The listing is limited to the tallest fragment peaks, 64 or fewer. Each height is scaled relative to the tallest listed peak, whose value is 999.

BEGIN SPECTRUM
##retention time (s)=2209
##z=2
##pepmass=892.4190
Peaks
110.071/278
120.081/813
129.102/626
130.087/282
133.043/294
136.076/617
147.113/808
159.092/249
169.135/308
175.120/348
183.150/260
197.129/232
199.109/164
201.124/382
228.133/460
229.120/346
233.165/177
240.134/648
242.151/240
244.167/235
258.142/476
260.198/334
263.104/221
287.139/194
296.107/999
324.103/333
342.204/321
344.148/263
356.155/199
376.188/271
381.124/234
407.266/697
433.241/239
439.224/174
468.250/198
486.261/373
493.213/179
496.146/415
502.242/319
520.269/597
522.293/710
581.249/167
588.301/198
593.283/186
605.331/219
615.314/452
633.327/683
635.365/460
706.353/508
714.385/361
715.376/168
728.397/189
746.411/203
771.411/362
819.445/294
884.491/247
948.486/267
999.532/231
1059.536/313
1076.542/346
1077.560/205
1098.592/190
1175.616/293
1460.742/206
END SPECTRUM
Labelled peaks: {"y1-18": 129.102, "y1-17": 130.087, "a1": 133.043, "imm Y": 136.076, "y1": 147.113, "imm W": 159.092, "y2-17": 258.142, "a2": 296.107, "b2": 324.103, "b3": 381.124, "y4": 433.241, "b4": 496.146, "y5": 520.269, "y10^2": 588.301, "y6": 706.353, "y7": 819.445, "y8": 948.486, "y9": 1076.542, "y10": 1175.616, "y13": 1460.742}
Plausible peptides: {"C(cam)YGDLVQELWSGTQK": "very high"}
Modifications: carbamidomethylation on C1
Calculated monoisotopic mass: 1782.8247 Da
Cleavages seen: 11 of 14
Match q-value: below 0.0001
Order taken from the database: C1-Y2, G12-Q14

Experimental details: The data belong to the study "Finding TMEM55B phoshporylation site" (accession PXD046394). Origin (species): Homo sapiens. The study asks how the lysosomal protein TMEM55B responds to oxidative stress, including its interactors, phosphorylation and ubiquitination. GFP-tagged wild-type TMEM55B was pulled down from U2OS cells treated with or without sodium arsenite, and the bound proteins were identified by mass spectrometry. Sample conditions: strain: U2OS; material: cells; genotype: TMEM55B wild type-GFP expression (adenovirus); treatment: sodium arsenite; dose: 300 µM; time: 2 h; extract: GFP pull-down, gel band, chymotrypsin digest. Mass spectrometer Orbitrap Fusion Lumos, fragmentation HCD.